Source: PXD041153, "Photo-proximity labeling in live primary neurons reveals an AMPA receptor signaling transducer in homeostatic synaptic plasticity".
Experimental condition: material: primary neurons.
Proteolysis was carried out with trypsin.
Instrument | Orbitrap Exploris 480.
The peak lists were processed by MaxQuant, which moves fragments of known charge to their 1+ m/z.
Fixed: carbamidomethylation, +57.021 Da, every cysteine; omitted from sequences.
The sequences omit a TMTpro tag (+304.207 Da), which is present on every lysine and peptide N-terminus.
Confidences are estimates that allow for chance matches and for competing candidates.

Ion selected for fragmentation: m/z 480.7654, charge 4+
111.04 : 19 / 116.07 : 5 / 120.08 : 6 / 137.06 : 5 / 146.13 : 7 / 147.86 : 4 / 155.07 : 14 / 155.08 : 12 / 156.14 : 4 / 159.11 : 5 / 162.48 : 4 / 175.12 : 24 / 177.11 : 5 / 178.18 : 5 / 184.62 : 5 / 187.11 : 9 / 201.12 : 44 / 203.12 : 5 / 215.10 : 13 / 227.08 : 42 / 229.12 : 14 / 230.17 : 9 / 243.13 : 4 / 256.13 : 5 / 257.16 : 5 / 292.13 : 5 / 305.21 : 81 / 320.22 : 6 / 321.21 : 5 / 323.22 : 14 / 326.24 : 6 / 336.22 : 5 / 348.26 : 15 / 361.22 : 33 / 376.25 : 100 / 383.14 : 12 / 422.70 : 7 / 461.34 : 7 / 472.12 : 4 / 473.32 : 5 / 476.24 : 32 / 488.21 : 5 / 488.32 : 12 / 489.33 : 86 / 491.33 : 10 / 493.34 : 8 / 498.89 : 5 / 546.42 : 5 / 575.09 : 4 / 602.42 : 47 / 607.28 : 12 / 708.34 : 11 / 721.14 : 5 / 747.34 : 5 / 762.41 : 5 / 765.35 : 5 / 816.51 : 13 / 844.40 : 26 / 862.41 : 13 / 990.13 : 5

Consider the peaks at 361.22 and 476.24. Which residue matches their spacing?
Peak-to-peak difference 115.02; matches aspartate (D), residue mass 115.03.

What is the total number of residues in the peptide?
It contains 15 residues.

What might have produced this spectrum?
AILVDLEPGTMDSVR
Confidence: near certain
Next best: -

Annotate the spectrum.
internal PG (155.08) | internal SV-28 (159.11) | y1 (175.12) | internal SV (187.11) | internal DL-28 (201.12) | internal VD (215.10) | internal DL (229.12) | internal LE (243.13) | internal PGT (256.13) | y2-17 (257.16) | intact tag (305.21) | internal ILV (326.24) | a1 (348.26) | y3 (361.22) | b1 (376.25) | y8-18^2 (422.70) | a2 (461.34) | y4 (476.24) | b2 (489.33) | b3 (602.42) | y5 (607.28) | y6 (708.34) | y7-18 (747.34) | y7 (765.35) | b5 (816.51) | y8-18 (844.40) | y8 (862.41)

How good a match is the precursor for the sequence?
The calculated m/z is 480.7662, so the error is -1.7 ppm.

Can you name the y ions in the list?
y1, y3, y4, y5, y6, y7 and y8.